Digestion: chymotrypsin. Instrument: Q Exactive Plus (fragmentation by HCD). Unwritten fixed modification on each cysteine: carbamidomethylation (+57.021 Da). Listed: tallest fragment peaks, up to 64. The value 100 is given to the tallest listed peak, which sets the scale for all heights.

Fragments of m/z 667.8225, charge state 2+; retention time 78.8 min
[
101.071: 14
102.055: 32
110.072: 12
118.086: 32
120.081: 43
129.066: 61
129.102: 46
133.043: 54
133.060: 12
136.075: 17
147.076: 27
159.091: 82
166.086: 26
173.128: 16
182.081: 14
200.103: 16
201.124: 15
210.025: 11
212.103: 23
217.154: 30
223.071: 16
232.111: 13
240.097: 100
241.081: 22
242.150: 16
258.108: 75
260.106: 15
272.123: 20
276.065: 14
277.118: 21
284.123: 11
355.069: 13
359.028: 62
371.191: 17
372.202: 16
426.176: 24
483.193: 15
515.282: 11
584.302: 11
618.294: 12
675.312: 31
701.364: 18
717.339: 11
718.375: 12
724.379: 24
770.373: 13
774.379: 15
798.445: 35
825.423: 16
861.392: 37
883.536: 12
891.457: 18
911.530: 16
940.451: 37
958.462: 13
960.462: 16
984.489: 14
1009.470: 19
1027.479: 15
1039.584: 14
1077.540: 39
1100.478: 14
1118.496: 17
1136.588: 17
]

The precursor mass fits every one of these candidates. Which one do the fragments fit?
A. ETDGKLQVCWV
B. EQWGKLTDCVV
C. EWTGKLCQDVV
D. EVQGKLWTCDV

Option: B; peptide: EQWGKLTDCVV.

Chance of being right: 0.99
Assigned peaks:
immonium Q	101.071
a1	102.055
y1	118.086
immonium C(cam)	133.043
immonium W	159.091
y2	217.154
b2-H2O	240.097
b2-NH3	241.081
b2	258.108
int. WGK	372.202
b3-H2O	426.176
b6-H2O	724.379
b7-H2O	825.423
y8	891.457
b8-H2O	940.451
b8	958.462
y9	1077.540
b9-H2O	1100.478
b9	1118.496